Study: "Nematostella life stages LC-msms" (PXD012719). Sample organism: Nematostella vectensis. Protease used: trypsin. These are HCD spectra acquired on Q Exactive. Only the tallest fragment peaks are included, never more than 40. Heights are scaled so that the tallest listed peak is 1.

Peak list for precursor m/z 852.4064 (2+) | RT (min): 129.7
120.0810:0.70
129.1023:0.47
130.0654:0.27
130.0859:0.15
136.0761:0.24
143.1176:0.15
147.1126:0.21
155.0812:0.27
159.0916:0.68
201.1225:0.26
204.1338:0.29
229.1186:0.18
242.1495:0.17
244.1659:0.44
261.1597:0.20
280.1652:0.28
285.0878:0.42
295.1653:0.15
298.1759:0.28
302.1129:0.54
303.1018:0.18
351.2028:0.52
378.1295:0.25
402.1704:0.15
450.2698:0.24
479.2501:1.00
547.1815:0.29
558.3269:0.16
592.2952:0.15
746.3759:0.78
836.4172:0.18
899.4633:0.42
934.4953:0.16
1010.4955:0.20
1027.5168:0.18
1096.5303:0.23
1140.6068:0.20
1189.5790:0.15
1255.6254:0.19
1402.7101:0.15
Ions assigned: y1 at 147.1126, y2 at 204.1338, y3 at 351.2028, y4 at 450.2698, y8 at 899.4633, y9 at 1027.5168, y10 at 1140.6068, y11 at 1255.6254, y12 at 1402.7101, b2 at 302.1129, y1-H2O at 129.1023, y1-NH3 at 130.0859, y9-NH3 at 1010.4955, DFD internal at 378.1295, Imm-F at 120.0810, Imm-W at 159.0916
Possible peptides:
1. WDFDLQSTNFVFGK, probability 0.99
PTMs: none
Mass error: -0.5 ppm
Matched intensity: 44%
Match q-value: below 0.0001
Species: Nematostella vectensis
Neutral mass: 1702.798 Da